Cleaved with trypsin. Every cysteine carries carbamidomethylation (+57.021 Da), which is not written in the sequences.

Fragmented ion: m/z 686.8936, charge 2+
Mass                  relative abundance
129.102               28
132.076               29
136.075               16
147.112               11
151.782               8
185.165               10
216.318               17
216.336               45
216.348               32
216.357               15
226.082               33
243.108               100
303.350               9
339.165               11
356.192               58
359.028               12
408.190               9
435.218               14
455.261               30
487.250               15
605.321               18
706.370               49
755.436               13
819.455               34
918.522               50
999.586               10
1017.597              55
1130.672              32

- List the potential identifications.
  NQLVVITGISGSGK
Estimated probability: 0.99

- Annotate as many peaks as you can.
  129.102 y1-H2O, 147.112 y1, 226.082 b2-NH3, 243.108 b2, 339.165 b3-NH3, 356.192 b3, 435.218 y5, 455.261 b4, 605.321 y7, 706.370 y8, 819.455 y9, 918.522 y10, 999.586 y11-H2O, 1017.597 y11, 1130.672 y12